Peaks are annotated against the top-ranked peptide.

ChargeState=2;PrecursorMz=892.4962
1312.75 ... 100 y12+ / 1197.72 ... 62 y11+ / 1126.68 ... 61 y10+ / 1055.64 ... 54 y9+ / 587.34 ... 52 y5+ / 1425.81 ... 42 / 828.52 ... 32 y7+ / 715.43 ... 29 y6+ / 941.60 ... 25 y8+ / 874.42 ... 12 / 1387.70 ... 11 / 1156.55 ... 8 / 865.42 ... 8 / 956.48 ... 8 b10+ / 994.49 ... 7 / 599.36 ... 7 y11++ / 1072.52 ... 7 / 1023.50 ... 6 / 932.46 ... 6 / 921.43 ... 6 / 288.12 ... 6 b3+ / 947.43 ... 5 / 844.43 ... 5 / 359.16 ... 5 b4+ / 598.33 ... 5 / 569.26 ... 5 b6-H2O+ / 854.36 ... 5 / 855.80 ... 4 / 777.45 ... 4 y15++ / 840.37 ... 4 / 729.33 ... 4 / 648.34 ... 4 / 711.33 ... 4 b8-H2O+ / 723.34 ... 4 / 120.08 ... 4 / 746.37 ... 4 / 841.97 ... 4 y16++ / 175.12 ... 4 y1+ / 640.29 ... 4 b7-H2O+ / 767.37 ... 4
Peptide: TEGALDAANLLKPMLAR
Posterior probability: 99%
Could also be: none found
Modified residues: none
Molecular formula: C77H134N22O24S
Theoretical neutral mass: 1782.9662 Da
Precursor error: +6.5 ppm
Bonds covered: 13 of 16
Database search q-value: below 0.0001
Measured neutral mass: 1782.978 Da

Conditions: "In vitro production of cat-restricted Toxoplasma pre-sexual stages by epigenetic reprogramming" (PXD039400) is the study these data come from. Species in the dataset: Homo sapiens and Toxoplasma gondii RH. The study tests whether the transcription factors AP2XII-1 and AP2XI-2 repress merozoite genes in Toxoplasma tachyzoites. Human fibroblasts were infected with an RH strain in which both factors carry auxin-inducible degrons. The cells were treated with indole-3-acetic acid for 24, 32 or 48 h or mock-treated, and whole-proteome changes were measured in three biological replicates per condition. Sample conditions: strain: RH AP2XII-1 mAID / AP2XI-2 mAID; material: infected human foreskin fibroblast cells; genotype: AP2XII-1 and AP2XI-2 conditional double knockdown (auxin-inducible degron); treatment: indole-3-acetic acid (AP2 depletion); time: 48 h; medium: DMEM with 10% fetal bovine serum. Proteolysis: trypsin. Recorded on Q Exactive HF.